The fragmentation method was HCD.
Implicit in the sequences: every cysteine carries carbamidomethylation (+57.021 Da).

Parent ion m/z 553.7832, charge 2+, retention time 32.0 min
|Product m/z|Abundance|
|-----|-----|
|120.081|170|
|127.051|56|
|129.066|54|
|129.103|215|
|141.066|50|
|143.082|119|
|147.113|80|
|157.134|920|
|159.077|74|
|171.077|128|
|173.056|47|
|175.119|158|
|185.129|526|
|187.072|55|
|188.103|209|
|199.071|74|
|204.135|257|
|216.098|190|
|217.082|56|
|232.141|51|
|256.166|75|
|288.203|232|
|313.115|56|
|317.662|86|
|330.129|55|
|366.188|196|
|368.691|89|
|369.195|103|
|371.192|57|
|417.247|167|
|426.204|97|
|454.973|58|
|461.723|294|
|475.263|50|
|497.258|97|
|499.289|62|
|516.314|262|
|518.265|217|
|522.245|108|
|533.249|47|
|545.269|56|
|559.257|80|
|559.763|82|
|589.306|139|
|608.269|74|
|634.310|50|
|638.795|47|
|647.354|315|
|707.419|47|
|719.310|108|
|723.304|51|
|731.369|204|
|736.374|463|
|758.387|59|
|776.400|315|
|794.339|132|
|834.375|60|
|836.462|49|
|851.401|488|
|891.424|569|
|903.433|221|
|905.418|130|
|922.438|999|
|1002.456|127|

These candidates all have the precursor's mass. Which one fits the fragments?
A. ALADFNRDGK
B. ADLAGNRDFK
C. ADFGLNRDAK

Choice A, ALADFNRDGK.

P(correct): 0.99
What each peak is:
- 120.081: Imm-F
- 129.103: y1-H2O
- 147.113: y1
- 157.134: a2
- 159.077: internal AD-CO
- 173.056: internal DG
- 185.129: b2
- 187.072: internal AD
- 204.135: y2
- 256.166: b3
- 368.691: y6(2+)
- 371.192: b4
- 426.204: y7(2+)
- 461.723: y8(2+)
- 475.263: y4
- 518.265: b5
- 533.249: internal DFNR
- 545.269: precursor-NH3(2+)
- 589.306: y5
- 736.374: y6
- 834.375: y7-NH3
- 851.401: y7
- 903.433: b8
- 905.418: y8-NH3
- 922.438: y8